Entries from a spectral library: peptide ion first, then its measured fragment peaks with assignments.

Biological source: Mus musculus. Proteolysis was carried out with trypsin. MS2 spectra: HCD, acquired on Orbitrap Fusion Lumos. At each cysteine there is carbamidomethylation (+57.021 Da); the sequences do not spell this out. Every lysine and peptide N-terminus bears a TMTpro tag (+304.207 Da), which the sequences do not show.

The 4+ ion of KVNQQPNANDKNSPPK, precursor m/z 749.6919
110.071 16
178.052 19
178.257 70
178.267 33
210.025 100
230.171 65
232.176 15
305.213 23 intact tag
326.017 19
328.014 13
388.289 26
418.797 12 b2++
451.321 34 y1
475.815 14 b3++
539.846 24 b4++
548.371 45 y2
548.859 12
589.876 16
603.878 39 b5++
612.837 20
639.908 14 y6++
645.426 74 y3
662.372 15
670.241 33
705.805 14
728.681 16
732.456 18 y4
737.512 14 b1
741.422 13
745.933 15 y8-NH3++
836.586 13 b2
895.502 17 y11++
896.009 32 y11++ isotope
946.203 13
947.216 26
947.551 56
1207.742 15
1339.691 13
1342.714 29
1343.711 32
Assignment confidence: 0.99

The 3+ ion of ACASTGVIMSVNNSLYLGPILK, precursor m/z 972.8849
110.071 9
136.076 11 Imm-Y
155.082 6 int. GP
175.119 7
178.262 38
183.150 15 int. PI-CO
211.144 7 int. PI
229.093 7 int. NN
230.171 22
298.115 14 int. NNS-H2O
305.215 17 intact tag
314.154 11
316.126 7 int. NNS
323.225 23
347.255 6
348.257 7 a1
376.253 12 b1
417.709 36
426.714 12
451.321 82 y1
476.248 32
532.790 28
536.283 8 b2
564.404 47 y2
607.320 15 b3
694.355 10 b4
774.541 54 y4
795.399 15 b5
831.564 85 y5
834.412 8 b6-H2O
852.423 48 b6
923.497 12 a7
944.648 23 y6
951.491 100 b7
1064.575 64 b8
1107.715 8 y7
1195.612 30 b9
1264.640 11 b10-H2O
1282.648 14 b10
1363.703 12 b11-H2O
Assignment confidence: 0.90

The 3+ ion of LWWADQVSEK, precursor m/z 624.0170
101.071 6 Imm-Q
159.092 34 Imm-W
178.258 17
187.072 11 int. AD
187.087 10
189.087 5
221.085 7
225.043 10
230.170 13
239.095 15
244.093 18 int. DQ
295.104 8
298.140 5
299.062 6
305.215 11 intact tag
315.130 6 int. ADQ
373.148 7
381.735 22
388.288 6
390.303 6 a1
395.733 15
418.299 50 b1
451.320 57 y1
562.352 6 y2-H2O
564.405 5
576.383 7 a2
580.363 26 y2
604.379 74 b2
649.385 6 y3-H2O
661.403 5
667.396 100 y3
673.400 6
732.438 18
762.463 11 a3
766.464 16 y4
790.458 37 b3
861.495 23 b4
976.522 21 b5
993.547 6
1104.579 13 b6
Assignment confidence: 0.99

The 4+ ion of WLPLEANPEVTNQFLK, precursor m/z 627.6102
102.055 5 Imm-E
110.071 14
120.081 34 Imm-F
158.964 6
159.092 11 Imm-W
178.254 7
178.264 35
199.108 6 int. PE-CO
211.144 6 int. LP
216.098 7 int. TN
227.103 18 int. PE
230.170 8
243.109 5 int. NQ
298.104 5
305.215 8 intact tag
326.171 7 int. PEV
340.187 14 int. PLE
351.219 10
388.288 11
409.209 8
427.218 5 int. PEVT
450.318 6
451.321 67 y1
468.278 6
472.284 5
491.295 25 b1
508.281 14
564.405 59 y2
564.822 5
565.325 6
603.375 7
604.379 100 b2
669.318 5 int. PEVTNQ
711.471 21 y3
719.366 11
729.404 5
814.514 17 b4
943.554 14 b5
1014.593 12 b6
1128.633 12 b7
Assignment confidence: 0.99

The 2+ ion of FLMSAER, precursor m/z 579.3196
102.055 5 Imm-E
158.093 7 y1-NH3
175.119 55 y1
178.260 5
197.129 10
230.170 12
245.077 5
269.125 6
287.135 7 y2-NH3
305.215 7 intact tag
424.288 5 a1
451.320 14
452.284 19 b1
462.231 6 y4
565.368 26 b2
570.315 5 precursor-H2O++
593.272 6 y5
696.409 19 b3
706.357 11 y6
765.430 9 b4-H2O
783.441 17 b4
836.470 5 b5-H2O
853.424 6
854.479 11 b5
910.448 4
928.469 15
980.472 6
982.483 6
983.506 15
984.490 10
985.492 16
997.497 55
999.506 31
1000.507 73
1001.510 92
1002.516 100
1026.496 5
1028.503 6
1029.506 8
1031.513 8
Assignment confidence: 0.99